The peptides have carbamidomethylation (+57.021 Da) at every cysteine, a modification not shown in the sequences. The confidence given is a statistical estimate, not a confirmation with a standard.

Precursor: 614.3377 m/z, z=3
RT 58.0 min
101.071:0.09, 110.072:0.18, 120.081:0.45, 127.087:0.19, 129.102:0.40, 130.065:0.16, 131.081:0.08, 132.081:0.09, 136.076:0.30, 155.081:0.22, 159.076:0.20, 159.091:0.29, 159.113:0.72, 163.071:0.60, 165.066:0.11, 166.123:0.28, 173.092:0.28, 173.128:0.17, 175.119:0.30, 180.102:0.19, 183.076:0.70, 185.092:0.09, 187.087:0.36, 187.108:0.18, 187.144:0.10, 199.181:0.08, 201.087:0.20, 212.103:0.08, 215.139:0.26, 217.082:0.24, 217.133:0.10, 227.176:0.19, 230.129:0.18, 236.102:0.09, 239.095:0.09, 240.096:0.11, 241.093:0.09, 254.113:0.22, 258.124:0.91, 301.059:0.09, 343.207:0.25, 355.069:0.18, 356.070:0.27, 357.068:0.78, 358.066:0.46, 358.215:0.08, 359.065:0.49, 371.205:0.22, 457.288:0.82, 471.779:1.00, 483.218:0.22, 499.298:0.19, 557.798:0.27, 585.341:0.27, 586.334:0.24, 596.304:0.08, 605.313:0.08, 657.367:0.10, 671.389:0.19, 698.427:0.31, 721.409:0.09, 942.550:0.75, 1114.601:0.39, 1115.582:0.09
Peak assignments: 175.119 y1 +R, 457.288 y4 +PGK, 585.341 y5 +Q, 698.427 y6 +L, 942.550 y8 +PF, 471.779 y8^2, 1114.601 y10 +GD, 557.798 y10^2, 721.409 y13^2 +TLL, 201.087 b2 +(ac)-AS, 343.207 y3-17, 183.076 b2-18, 254.113 b3-18, 483.218 b5-18, 596.304 b6-18, 173.092 a2, 101.071 immonium Q, 120.081 immonium F
Best hit: (ac)-ASAQTLLGDPFLQPGKR (prob. 0.99)
Modifications: acetylation on the N-terminus; Bond coverage: 8 of 16; Protein: Mitogen-activated protein kinase kinase kinase 6 (MAP3K6, O95382); Precursor neutral mass: 1839.991 Da; Order not shown by the fragments: A1-S2, A3-Q4, T5-L7, G8-D9, P10-F11, P14-K16

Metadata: The origin of the sample is Homo sapiens. Experimental condition: tag: TAP. The sample was digested using trypsin. The method of fragmentation was HCD.